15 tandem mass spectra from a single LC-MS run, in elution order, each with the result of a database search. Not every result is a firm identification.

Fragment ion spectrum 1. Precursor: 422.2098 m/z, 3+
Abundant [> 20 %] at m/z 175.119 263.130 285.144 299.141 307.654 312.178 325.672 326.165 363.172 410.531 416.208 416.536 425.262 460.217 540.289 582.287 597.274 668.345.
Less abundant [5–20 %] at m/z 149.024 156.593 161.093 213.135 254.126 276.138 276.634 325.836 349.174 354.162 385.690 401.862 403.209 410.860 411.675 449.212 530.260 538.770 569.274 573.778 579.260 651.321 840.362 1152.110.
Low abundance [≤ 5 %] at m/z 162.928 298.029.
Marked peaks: y1 (175.12), y2 (312.18), y2^2 (156.59), y3 (425.26), y3^2 (213.14), y4 (540.29), y5 (668.35), y6^2 (403.21), y8^2 (538.77), y9^2 (582.29), b4 (460.22), b5 (597.27), b5^2 (299.14), b6^2 (363.17), b7 (840.36), y5-17 (651.32), y5-18^2 (325.67), y5-17^2 (326.17), y8-17^2 (530.26), y9-17^2 (573.78), b5-18 (579.26), b6-18^2 (354.16), b7-18^2 (411.68), a2 (161.09), p-18^3 (416.21), p-17^3 (416.54)
Candidate: TSRN[Deamidated]HQDLHR (confidence 99%)
Precursor error: +0.6 ppm

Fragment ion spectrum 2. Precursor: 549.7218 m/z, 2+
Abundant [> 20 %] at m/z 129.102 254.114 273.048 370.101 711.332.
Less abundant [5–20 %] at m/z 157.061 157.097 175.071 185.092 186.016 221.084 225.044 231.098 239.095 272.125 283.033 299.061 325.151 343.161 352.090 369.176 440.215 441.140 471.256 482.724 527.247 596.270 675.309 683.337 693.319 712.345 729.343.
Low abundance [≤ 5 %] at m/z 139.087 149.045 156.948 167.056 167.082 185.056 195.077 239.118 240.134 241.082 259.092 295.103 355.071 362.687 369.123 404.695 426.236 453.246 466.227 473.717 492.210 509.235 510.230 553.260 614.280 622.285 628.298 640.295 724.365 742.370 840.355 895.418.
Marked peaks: y1 (186.02), y2 (273.05), y3 (370.10), y4 (441.14), y8 (840.36), b2 (259.09), b7 (729.34), y2-98 (175.07), y3-98 (272.13), y3-18 (352.09), y4-98 (343.16), y7-98 (614.28), y8-98 (742.37), b2-18 (241.08), b3-18 (369.18), b4-18 (466.23), b5-18 (553.26), b6-18 (640.30), b7-18 (711.33), b8-18^2 (404.70), b9-18 (895.42), a2 (231.10), int PS-28 (157.10), int PS-18 (167.08), int PS (185.09), int PSSAP (440.22), int PSSAPS (527.25)
Candidate: EEKPSSAPSS[Phospho] (confidence 80%); else EEKPSSAPS[Phospho]S (confidence 20%)
The fragments leave the site open.

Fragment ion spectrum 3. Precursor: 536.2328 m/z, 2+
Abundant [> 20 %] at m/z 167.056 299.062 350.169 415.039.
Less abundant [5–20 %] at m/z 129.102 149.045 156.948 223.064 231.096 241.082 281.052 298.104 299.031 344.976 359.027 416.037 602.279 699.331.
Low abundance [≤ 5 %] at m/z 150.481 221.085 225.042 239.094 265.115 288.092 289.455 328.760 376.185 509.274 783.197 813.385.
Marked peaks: y4 (376.19), y6 (602.28), y7 (699.33), y7^2 (350.17), b2-18 (241.08), b3-18 (298.10), a2 (231.10), int PPEGK (509.27)
Candidate: EEGGPPEGKGD (confidence 90%)
Precursor error: -0.5 ppm

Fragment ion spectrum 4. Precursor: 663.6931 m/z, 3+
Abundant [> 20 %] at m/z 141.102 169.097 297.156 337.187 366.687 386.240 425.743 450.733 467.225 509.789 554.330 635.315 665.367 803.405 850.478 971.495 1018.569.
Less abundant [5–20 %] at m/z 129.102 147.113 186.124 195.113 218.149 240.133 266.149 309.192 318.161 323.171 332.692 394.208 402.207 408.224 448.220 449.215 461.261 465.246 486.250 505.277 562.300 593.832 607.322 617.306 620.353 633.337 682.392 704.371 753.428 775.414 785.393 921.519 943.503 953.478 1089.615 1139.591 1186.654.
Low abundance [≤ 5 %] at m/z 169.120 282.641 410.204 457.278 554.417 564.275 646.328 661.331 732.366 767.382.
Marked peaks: y1 (147.11), y2 (218.15), y4 (386.24), y5 (457.28), y6 (554.33), y7 (682.39), y8 (753.43), y9 (850.48), y9^2 (425.74), y10 (921.52), y10^2 (461.26), y11 (1018.57), y11^2 (509.79), y12 (1089.62), y13 (1186.65), y13^2 (593.83), b2 (169.10), b3 (266.15), b4 (323.17), b5 (410.20), b6 (467.23), b7 (564.28), b8 (635.32), b9 (732.37), b10 (803.41), b12 (971.50), b14 (1139.59), y1-18 (129.10), y7-17 (665.37), b6-18 (449.22), b8-18 (617.31), b10-18 (785.39), b12-18 (953.48), a2 (141.10), a8 (607.32), a9 (704.37), a10 (775.41), a12 (943.50), int APA (240.13), int PAQ (297.16), int PAPA (337.19), int PAQP (394.21), int PAPAA (408.22), int PAPAQ (465.25), int PAPAPA (505.28), int PAPAQP (562.30)
Candidate: PAPGSGPAPAPAPAPAQPAPAAK (confidence 99%)
Precursor error: +4.8 ppm

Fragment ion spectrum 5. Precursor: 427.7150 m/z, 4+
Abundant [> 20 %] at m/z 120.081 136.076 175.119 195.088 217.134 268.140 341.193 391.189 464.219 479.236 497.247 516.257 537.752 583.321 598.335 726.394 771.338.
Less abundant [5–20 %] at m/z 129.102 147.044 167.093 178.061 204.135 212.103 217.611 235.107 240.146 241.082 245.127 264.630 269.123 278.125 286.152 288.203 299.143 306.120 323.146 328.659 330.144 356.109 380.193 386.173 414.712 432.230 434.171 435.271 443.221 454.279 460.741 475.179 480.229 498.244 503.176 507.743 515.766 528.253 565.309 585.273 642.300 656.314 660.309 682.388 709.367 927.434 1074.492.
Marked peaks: y1 (175.12), y2 (288.20), y3 (435.27), y4 (598.34), y5 (726.39), y6^2 (432.23), y7^2 (460.74), b2 (286.15), b4 (497.25), b5 (660.31), y5-17 (709.37), y8-17^2 (516.26), b2-18 (268.14), b2-17 (269.12), b4-18 (479.24), b5-18 (642.30), b6-17 (771.34), b6-17^2 (386.17), int GH-28 (167.09), int GH (195.09), int PN (212.10), int QGH (323.15), F immonium (120.08), Y immonium (136.08)
Candidate: ERPNYQGHQYFLR (confidence 99%)
Precursor error: +1.8 ppm

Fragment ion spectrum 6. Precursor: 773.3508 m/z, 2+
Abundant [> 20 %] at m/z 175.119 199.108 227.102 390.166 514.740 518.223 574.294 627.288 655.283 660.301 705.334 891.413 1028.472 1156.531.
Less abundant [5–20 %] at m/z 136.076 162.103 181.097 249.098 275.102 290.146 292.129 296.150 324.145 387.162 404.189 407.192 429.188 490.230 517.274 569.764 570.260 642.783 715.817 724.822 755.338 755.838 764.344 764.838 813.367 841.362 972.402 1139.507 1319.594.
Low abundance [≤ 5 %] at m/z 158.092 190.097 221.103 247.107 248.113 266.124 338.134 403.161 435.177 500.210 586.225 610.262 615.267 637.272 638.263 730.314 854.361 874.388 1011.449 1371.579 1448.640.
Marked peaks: y1 (175.12), y2 (290.15), y3 (404.19), y4 (517.27), y5 (574.29), y6 (705.33), y7 (891.41), y8 (1028.47), y8^2 (514.74), y9 (1156.53), y10 (1319.59), y10^2 (660.30), y11 (1448.64), y11^2 (724.82), b2 (227.10), b3 (390.17), b4 (518.22), b5 (655.28), b6 (841.36), b7 (972.40), b11 (1371.58), y1-17 (158.09), y3-17 (387.16), y7-17 (874.39), y8-17 (1011.45), y9-17 (1139.51), y9-18^2 (569.76), y9-17^2 (570.26), y11-18^2 (715.82), b4-18 (500.21), b5-18 (637.27), a2 (199.11), a4 (490.23), a5 (627.29), a6 (813.37), p-18^2 (764.34), p-17^2 (764.84), int QH (266.12), int YQ (292.13), int HW-28 (296.15), int HW (324.15), int YQH (429.19), int YQHW (615.27), Y immonium (136.08)
Candidate: PEYQHWMGLNDR (confidence 99%)
Precursor error: +2.6 ppm

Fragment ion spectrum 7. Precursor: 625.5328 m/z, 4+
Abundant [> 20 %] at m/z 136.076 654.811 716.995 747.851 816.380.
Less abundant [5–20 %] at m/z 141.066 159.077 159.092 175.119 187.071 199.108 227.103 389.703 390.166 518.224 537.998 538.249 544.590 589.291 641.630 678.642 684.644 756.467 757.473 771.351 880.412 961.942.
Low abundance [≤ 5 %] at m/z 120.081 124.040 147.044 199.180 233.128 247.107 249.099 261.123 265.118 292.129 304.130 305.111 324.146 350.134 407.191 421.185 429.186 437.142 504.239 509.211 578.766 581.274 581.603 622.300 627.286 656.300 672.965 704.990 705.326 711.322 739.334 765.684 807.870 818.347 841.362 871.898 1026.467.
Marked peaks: y1 (175.12), y4 (509.21), y5 (622.30), y6^2 (389.70), y8^2 (504.24), y10^2 (589.29), y11^2 (654.81), y12^2 (747.85), y13^2 (816.38), y13^3 (544.59), y14^2 (880.41), y15^2 (961.94), y15^3 (641.63), y16^2 (1026.47), y16^3 (684.64), y17^3 (717.00), y17^4 (538.00), y18^3 (771.35), y18^4 (578.77), b2 (187.07), b3 (350.13), y12-17^2 (739.33), y13-17^2 (807.87), y14-17^2 (871.90), a2 (159.08), int PE-28 (199.11), int PE (227.10), int YP-28 (233.13), int YP (261.12), int YQ (292.13), int HW (324.15), int EYP (390.17), int YQH (429.19), int PEYQ (518.22), int PEYQHW (841.36), Y immonium (136.08), W immonium (159.09), y17^4 M+1 (538.25)
Candidate: GEYPEYQHWMGLNDRLSSC[Carbamidomethyl]R via the M+1 peak (confidence 99%)

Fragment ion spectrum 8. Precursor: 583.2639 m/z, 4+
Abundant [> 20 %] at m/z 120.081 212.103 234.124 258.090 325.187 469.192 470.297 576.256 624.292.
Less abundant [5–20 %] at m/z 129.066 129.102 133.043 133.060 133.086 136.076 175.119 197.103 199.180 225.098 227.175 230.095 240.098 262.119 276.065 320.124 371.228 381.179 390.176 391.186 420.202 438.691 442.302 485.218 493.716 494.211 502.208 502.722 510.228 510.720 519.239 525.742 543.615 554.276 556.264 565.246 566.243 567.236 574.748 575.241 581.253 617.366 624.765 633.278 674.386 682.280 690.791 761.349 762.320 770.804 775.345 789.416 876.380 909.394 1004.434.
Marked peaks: y1 (175.12), y3 (420.20), y5 (624.29), y6 (761.35), y6^2 (381.18), y7 (876.38), y7^2 (438.69), y8 (1004.43), y8^2 (502.72), y9^2 (576.26), y10^2 (633.28), y11^2 (690.79), y12^2 (770.80), b3 (371.23), b4 (470.30), b5 (617.37), b6 (674.39), b7 (789.42), y8-18^2 (493.72), y8-17^2 (494.21), y10-17^2 (624.77), y11-17^2 (682.28), b10-17^2 (581.25), a4 (442.30), int NF-28 (234.12), int NF (262.12), int DC[Carbamidomethyl] (276.07), int FGD (320.12), int NFQ (390.18), F immonium (120.08), C(cam) immonium (133.04)
Candidate: KLEVFGDC[Carbamidomethyl]DNFQDHGFMNR via the M+1 peak (confidence 90%)

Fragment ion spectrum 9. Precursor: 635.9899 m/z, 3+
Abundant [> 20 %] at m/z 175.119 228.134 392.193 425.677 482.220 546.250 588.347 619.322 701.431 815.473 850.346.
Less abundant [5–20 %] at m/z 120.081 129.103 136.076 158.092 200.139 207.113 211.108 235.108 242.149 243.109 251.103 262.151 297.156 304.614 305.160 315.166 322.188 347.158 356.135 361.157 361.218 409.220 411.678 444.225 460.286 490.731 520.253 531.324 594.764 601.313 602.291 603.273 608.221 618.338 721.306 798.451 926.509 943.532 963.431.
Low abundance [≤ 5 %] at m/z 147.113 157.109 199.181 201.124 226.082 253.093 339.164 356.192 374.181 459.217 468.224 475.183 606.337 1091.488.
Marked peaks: y1 (175.12), y2 (262.15), y3 (361.22), y4 (460.29), y5 (531.32), y6 (588.35), y7 (701.43), y8 (815.47), y9 (943.53), b2 (356.14), b4 (608.22), b4^2 (304.61), b5 (721.31), b5^2 (361.16), b6 (850.35), b6^2 (425.68), b7 (963.43), b7^2 (482.22), b8 (1091.49), b8^2 (546.25), b9^2 (603.27), y1-18 (157.11), y1-17 (158.09), y8-17 (798.45), y9-17 (926.51), b3-18 (475.18), int NL-28 (200.14), int NL (228.13), int LQ (242.15), int QN (243.11), int HD (253.09), int LQN (356.19)
Candidate: HW[Dioxidation]HDIELQNLGAVVSR (confidence 90%)
Precursor error: -0.8 ppm

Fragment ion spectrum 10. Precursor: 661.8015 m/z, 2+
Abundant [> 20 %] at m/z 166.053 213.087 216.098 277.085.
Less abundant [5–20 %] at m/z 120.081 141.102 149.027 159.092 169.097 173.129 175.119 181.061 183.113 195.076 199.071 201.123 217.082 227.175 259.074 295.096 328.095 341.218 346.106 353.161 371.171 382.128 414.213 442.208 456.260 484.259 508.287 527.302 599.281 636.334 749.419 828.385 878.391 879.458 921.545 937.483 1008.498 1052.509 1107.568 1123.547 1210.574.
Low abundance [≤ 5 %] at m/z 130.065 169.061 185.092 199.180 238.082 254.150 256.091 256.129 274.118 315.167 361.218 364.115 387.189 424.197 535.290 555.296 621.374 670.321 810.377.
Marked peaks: y1 (166.05), y2 (295.10), y3 (382.13), b2 (169.10), b3 (256.13), b4 (442.21), b5 (555.30), b6 (670.32), b8 (828.39), y2-18 (277.09), y3-18 (364.12), b4-18 (424.20), b8-18 (810.38), a2 (141.10), a4 (414.21), int PSW-18 (353.16), int PSW (371.17), int IDTG (387.19), int PSWI (484.26), int PSWID (599.28), W immonium (159.09)
Candidate: APSWIDTGLSEM[Oxidation] (confidence 99%)
Precursor error: +1.8 ppm

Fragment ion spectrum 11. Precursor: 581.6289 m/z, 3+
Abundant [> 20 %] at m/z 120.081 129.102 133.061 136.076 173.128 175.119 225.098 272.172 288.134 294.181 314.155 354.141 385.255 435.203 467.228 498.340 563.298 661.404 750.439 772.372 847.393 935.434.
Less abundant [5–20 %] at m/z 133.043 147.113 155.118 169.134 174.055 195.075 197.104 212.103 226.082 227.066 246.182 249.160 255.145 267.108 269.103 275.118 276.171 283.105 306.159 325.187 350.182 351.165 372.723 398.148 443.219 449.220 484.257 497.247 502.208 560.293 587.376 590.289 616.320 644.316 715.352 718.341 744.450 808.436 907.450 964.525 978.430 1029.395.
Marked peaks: y1 (175.12), y2 (272.17), y3 (385.26), y4 (498.34), y5 (661.40), y6 (808.44), b4 (497.25), b5 (644.32), b6 (715.35), b7 (772.37), b8 (935.43), y2-17 (255.15), y8-64 (964.53), a5 (616.32), p-64^3 (560.29), F immonium (120.08), Y immonium (136.08)
Candidate: ERPNFAGYM[Oxidation]YILPR (confidence 99%)
Precursor error: +2.2 ppm

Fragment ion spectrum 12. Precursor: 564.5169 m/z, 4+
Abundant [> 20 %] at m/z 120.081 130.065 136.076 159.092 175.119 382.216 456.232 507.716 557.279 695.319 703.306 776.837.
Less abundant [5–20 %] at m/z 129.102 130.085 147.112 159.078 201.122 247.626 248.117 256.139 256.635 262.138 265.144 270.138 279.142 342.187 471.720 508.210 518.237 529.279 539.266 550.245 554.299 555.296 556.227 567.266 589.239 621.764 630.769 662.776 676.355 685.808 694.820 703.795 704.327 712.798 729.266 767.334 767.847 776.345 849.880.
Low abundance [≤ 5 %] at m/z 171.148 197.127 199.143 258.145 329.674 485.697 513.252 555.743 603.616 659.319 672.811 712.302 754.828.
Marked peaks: y1 (147.11), y2 (262.14), y13^2 (694.82), y14^2 (776.35), y15^2 (849.88), b3 (342.19), b4 (456.23), b5 (557.28), b5^2 (279.14), y1-18 (129.10), y1-17 (130.09), y13-18^2 (685.81), b5-18 (539.27), b5-18^2 (270.14), a5 (529.28), int LS (201.12), int GLS (258.15), F immonium (120.08), Y immonium (136.08)
Candidate: RANNTFYGLSAGIFTNDIDK plus a calcium ion in place of two protons (+37.947 Da), site not determined (confidence 40%); else other (confidence 60%)

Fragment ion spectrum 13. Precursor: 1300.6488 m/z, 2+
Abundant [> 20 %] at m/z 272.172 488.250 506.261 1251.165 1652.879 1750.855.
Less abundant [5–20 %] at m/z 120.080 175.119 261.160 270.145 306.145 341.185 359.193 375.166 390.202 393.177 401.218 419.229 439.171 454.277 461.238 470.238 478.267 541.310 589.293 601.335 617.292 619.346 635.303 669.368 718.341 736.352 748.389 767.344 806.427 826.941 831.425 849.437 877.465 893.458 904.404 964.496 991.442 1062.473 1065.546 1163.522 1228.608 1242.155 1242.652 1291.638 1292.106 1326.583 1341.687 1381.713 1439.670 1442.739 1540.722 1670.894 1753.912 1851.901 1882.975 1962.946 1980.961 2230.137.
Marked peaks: y1 (175.12), y2 (272.17), y3 (439.17), y7 (767.34), y8 (904.40), y9 (991.44), y10 (1062.47), y11 (1163.52), y12 (1326.58), y13 (1439.67), y14 (1540.72), y16 (1750.86), y17 (1851.90), y18 (1980.96), b4 (359.19), b5 (506.26), b6 (619.35), b7 (748.39), b8 (849.44), y4-98 (454.28), y5-98 (541.31), y7-98 (669.37), y8-98 (806.43), y9-98 (893.46), y10-98 (964.50), y11-98 (1065.55), y12-98 (1228.61), y13-98 (1341.69), y14-98 (1442.74), y16-98 (1652.88), y16-98^2 (826.94), y17-98 (1753.91), y17-98^2 (877.47), y18-98 (1882.98), y18-18 (1962.95), b3-18 (270.15), b4-18 (341.19), b5-18 (488.25), b6-18 (601.34), b8-18 (831.43), b22-98 (2230.14), a5 (478.27), p-98^2 (1251.17), p-17^2 (1291.64), int FI (261.16), int SAF (306.15), int FIE (390.20), int SSAF (393.18), int SAFI (419.23), int AFIE (461.24), F immonium (120.08)
Candidate: LSSAFIETPITLYTASHGASLS[Phospho]PR via the M+1 peak (confidence 99%)

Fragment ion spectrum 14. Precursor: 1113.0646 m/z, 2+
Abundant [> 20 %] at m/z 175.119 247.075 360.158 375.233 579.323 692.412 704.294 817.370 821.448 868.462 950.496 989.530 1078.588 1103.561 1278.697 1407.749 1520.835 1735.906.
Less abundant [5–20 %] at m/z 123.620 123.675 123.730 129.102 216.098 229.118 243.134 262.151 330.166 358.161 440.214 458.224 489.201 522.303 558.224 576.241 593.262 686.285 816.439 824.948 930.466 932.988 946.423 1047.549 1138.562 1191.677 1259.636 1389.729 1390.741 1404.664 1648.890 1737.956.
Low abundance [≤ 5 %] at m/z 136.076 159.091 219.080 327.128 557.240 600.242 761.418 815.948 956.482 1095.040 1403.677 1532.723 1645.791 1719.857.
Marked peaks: y1 (175.12), y2 (262.15), y3 (375.23), y4 (522.30), y5 (579.32), y6 (692.41), y7 (821.45), y8 (950.50), y9 (1078.59), y10 (1191.68), y11 (1278.70), y12 (1407.75), y13 (1520.84), y14 (1648.89), y14^2 (824.95), y15 (1735.91), y15^2 (868.46), y16^2 (932.99), y17^2 (989.53), b2 (247.08), b3 (360.16), b4 (489.20), b5 (576.24), b6 (704.29), b7 (817.37), b8 (946.42), b12 (1403.68), b13 (1532.72), b14 (1645.79), y12-18 (1389.73), y12-17 (1390.74), y14-18^2 (815.95), y14-17^2 (816.44), b5-18 (558.22), b6-18 (686.29), a2 (219.08), p-18^2 (1103.56), int SQ (216.10), int DL (229.12), int LE (243.13), int LES (330.17), int DLE (358.16), int LESQ (458.22)
Candidate: MDLESQIESLKEELGFLSR via the M+1 peak (confidence 99%)

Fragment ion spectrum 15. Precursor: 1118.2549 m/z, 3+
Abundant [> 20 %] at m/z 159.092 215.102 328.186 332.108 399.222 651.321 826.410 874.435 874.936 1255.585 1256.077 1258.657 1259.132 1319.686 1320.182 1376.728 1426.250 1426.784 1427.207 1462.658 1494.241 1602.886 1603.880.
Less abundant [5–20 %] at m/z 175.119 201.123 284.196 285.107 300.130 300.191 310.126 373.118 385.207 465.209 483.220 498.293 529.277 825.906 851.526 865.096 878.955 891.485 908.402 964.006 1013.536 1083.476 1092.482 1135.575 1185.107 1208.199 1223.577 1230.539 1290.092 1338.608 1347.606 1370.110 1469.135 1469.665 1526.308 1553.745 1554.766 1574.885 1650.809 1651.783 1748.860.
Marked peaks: y1 (175.12), y5 (651.32), y8 (1083.48), y9 (1230.54), y12 (1553.75), y13 (1650.81), y13^2 (825.91), y14^2 (874.44), b3 (300.13), b12 (1319.69), b15 (1602.89), b5-17 (483.22), a15 (1574.89), W immonium (159.09), y13^2 M+1 (826.41), y14^2 M+1 (874.94), b15 M+1 (1603.88)
Candidate: NGQSLVLPC[Carbamidomethyl]RPPIGLPPPIIFWMDNSFQR via the M+3 peak (confidence 85%); else other (confidence 15%)

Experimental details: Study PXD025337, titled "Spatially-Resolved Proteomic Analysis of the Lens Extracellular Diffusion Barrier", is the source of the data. The sample analysed here came from Bos taurus. The sample: material: lens cortex (laser capture microdissected). Protein digestion was performed with trypsin. Instrument = Q Exactive Plus; fragmentation = HCD.